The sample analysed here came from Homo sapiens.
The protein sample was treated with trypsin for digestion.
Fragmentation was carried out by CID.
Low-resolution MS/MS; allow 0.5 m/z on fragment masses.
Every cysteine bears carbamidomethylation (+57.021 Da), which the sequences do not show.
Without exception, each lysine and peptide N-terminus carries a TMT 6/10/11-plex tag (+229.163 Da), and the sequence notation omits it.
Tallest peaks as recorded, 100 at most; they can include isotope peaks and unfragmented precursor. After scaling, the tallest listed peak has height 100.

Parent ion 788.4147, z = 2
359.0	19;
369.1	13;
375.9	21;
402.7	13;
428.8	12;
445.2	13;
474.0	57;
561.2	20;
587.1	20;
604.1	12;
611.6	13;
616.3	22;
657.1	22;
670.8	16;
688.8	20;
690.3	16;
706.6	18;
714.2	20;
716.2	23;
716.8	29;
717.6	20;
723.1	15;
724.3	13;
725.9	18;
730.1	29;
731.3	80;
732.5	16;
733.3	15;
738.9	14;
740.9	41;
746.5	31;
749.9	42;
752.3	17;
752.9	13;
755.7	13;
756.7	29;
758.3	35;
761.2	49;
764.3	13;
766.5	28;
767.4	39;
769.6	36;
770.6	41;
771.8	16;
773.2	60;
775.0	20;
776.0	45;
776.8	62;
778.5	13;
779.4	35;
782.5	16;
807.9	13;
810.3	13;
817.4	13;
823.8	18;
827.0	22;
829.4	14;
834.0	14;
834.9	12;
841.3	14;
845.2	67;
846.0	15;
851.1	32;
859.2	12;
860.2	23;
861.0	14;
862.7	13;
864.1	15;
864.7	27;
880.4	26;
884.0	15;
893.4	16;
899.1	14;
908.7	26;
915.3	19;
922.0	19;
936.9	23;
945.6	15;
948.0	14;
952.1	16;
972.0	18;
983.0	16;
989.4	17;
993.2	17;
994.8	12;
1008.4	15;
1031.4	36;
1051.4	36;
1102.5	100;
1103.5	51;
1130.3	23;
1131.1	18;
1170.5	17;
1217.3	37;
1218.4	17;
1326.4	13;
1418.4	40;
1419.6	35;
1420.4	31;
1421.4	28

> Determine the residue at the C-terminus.
Arginine [R].

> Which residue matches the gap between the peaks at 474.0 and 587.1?
The separation is 113.1, consistent with leucine or isoleucine (L/I) at residue mass 113.1.

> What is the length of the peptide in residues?
11 residues in total.

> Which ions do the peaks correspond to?
359.0	b1
474.0	b2
587.1	b3
716.2	b4
731.3	y6
779.4	precursor-H2O++
845.2	b5
989.4	y8
1031.4	b6
1102.5	y9
1103.5	y9 isotope
1217.3	y10
1218.4	y10 isotope

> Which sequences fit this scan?
EDLEEWVTIGR 99%

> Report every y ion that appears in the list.
y6, y8, y9 and y10.

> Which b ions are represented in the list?
b1, b2, b3, b4, b5 and b6.

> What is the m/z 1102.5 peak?
m/z 1102.5 is identified as y9, representing the last 9 residues (LEEWVTIGR), charge 1+.